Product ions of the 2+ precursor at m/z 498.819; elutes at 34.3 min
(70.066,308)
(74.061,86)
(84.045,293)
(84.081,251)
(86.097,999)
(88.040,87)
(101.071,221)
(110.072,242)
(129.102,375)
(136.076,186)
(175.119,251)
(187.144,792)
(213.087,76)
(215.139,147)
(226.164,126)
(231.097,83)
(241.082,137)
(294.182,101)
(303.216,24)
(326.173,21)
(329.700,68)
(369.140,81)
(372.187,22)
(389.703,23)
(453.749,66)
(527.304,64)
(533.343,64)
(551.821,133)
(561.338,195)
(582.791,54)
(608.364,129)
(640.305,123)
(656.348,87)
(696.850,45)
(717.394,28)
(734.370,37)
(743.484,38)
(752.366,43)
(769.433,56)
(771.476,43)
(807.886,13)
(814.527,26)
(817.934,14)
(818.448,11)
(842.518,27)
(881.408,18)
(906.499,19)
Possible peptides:
1. R[+10.0083]SPPIPLAK[+8.0142] | toss-up
Neutral mass: 995.623 Da
Peak identities: immonium P = 70.066, immonium L/I = 86.097, y2 = 226.164, b6++ = 329.700, a5 = 533.343, b5 = 561.338, y7 = 743.484, b7 = 771.476, b8 = 842.518

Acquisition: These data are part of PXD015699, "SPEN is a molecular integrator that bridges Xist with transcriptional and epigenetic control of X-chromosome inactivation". Sampled organism(s): Mus musculus. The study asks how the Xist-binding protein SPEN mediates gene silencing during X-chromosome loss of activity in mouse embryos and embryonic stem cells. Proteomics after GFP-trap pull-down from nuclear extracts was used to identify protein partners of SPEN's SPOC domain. Cleavage enzyme: trypsin. Mass spectrometer: Q Exactive HF-X. Fragmentation method: HCD.